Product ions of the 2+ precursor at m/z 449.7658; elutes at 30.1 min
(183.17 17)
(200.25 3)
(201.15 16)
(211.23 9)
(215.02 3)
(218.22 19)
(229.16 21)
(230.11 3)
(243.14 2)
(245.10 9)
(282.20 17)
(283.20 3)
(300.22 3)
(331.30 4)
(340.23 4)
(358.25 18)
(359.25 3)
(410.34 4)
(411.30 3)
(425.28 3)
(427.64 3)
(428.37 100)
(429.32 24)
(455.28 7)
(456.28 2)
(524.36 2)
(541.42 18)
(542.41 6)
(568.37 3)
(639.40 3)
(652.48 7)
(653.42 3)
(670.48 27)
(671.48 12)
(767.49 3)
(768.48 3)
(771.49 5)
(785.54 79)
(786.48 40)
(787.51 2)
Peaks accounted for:
| m/z | ion |
|---|---|
| 200.25 | y2-H2O |
| 201.15 | a2 or y2-NH3 |
| 211.23 | b2-H2O |
| 218.22 | y2 |
| 229.16 | b2 |
| 331.30 | y3 |
| 340.23 | b3-H2O |
| 358.25 | b3 |
| 359.25 | b3 13C |
| 410.34 | y4-H2O |
| 428.37 | y4 |
| 429.32 | y4 13C |
| 524.36 | y5-NH3 |
| 541.42 | y5 |
| 542.41 | y5 13C |
| 568.37 | b5 |
| 652.48 | y6-H2O |
| 670.48 | y6 |
| 671.48 | y6 13C |
| 767.49 | y7-H2O |
| 785.54 | y7 |
| 786.48 | y7 13C |
Peptide: IDEIPIAK
Match confidence: very strong, 99%
Molecular formula: C41H71N9O13
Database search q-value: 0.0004

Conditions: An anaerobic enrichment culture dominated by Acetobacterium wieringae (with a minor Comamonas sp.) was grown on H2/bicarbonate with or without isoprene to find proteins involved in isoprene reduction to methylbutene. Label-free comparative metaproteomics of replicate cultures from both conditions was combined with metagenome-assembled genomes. Recorded for this sample: organism: enrichment culture (Acetobacterium wieringae and Comamonas sp.); material: cells; medium: H2/bicarbonate minimal medium; treatment: no isoprene; time: 10 days. The digesting enzyme was trypsin. Fragmentation: HCD; instrument: Orbitrap Fusion Lumos. MS2 resolution: low (0.5 m/z tolerance).